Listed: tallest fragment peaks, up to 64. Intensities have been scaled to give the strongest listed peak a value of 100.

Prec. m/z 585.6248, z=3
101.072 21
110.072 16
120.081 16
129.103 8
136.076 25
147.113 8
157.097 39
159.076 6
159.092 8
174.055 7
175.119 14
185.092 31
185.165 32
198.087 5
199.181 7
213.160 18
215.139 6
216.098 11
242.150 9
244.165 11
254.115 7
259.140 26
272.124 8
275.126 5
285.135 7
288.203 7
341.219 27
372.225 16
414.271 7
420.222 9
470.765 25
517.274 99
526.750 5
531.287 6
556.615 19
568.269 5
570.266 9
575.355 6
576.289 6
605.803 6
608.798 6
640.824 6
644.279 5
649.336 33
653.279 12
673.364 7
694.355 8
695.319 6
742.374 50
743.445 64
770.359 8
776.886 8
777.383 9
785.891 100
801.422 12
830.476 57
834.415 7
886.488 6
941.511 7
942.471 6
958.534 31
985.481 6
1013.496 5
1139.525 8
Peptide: SPSWQ(deam)RPNQGVPSTGR
Conf.: 0.65
Lower-ranked matches: SPSWQRPN(deam)QGVPSTGR (confidence 0.35)
Protein match: PDZ and LIM domain protein 5 (PDLIM5, Q96HC4) | Protein positions: 360-375
Fragment assignments (first sequence): 175.12 (y1), 420.22 (y4), 517.27 (y5), 259.14 (y5²⁺), 673.36 (y7), 801.42 (y8), 649.34 (y12²⁺), 742.37 (y13²⁺), 785.89 (y14²⁺), 834.42 (y15²⁺), 556.62 (y15³⁺), 185.09 (b2), 272.12 (b3), 1139.53 (b10), 570.27 (b10²⁺), 640.82 (y12-NH3²⁺), 776.89 (y14-H2O²⁺), 777.38 (y14-NH3²⁺), 254.12 (b3-H2O), 157.10 (a2), 159.08 (internal TG), 101.07 (Imm-Q), 159.09 (Imm-W)

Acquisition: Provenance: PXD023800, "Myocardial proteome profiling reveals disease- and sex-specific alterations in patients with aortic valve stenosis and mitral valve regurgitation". Biological source: Homo sapiens. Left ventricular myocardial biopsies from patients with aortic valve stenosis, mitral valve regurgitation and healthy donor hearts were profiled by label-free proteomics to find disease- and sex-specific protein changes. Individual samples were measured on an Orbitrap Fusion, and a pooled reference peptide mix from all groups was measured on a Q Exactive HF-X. Sample conditions: run type: pooled QC; method: Q Exactive HF-X, label-free data-dependent acquisition, unfractionated. Digested with trypsin. The fragments were produced by HCD.